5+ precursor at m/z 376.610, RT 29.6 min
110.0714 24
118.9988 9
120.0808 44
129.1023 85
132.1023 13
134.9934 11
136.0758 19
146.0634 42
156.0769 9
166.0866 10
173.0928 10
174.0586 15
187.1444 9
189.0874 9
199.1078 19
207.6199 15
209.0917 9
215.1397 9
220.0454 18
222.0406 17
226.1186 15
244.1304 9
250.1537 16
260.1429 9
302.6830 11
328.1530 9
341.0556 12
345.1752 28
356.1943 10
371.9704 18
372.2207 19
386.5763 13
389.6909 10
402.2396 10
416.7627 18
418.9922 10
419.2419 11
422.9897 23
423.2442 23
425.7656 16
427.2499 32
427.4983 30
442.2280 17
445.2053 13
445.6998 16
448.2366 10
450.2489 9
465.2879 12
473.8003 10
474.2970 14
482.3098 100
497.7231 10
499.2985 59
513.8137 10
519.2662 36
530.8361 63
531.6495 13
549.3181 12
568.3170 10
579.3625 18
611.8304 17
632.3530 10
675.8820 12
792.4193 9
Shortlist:
1. (+42.01)-MNKLKSSQKDKVRQF [0.90]
PTMs: acetylation on the N-terminus
Elemental formula: C81H139N25O24S
Matched intensity: 14%
Cleavages seen: 7 of 14
Neutral mass: 1878.014 Da
Order not shown by the fragments: N2-L4, S7-K11, R13-Q14
Peak identities: 120.0808 [imm(F)] | 146.0634 [a1] | 166.0866 [y1] | 174.0586 [b1] | 450.2489 [y3] | 549.3181 [y4] | 568.3170 [y9(2+)] | 611.8304 [y10(2+)] | 675.8820 [y11(2+)]

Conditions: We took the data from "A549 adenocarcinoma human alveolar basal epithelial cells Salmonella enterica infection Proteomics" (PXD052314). Organisms in this study: Escherichia coli and Homo sapiens. Experimental condition: strain: A549; material: cells. Take into account that no protease digestion was applied to these peptides. Fragmentation by HCD; spectra measured on Orbitrap Exploris 480.